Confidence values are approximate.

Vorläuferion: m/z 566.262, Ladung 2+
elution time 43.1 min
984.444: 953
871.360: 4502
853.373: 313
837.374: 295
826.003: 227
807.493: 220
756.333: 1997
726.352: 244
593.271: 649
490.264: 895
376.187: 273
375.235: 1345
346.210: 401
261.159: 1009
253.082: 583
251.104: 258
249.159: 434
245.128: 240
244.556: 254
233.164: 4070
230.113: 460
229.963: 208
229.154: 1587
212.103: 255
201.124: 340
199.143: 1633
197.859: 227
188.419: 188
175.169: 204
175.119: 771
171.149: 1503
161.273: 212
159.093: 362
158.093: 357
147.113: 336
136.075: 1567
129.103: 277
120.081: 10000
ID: FLDYCDSLR - 0.99
Formula: C50H74N12O16S | Bond coverage: 7 of 8
Peak annotations:
mz,ion
120.08,immonium F
871.36,y7
233.16,a2
756.33,y6
136.08,immonium Y
375.24,y3
261.16,b2
984.44,y8
490.26,y4
175.12,y1
593.27,y5
158.09,y1-NH3
201.12,SL internal
376.19,b3

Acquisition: Sample species: Olea europaea subsp. europaea. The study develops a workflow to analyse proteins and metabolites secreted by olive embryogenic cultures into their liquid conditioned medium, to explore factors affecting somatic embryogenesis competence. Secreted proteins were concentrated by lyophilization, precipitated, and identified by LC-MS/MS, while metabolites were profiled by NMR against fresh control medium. Conditioned medium centrifuged, filtered (0.45/0.22 µm), lyophilized, TCA/acetone precipitated (or loaded directly), S-Trap trypsin digestion, C18 StageTip cleanup; nanoLC on 50 cm C18, 90 min gradient, Orbitrap Exploris 240 positive DDA top20 HCD. The sample was digested using trypsin. Acquired on Orbitrap Exploris 240.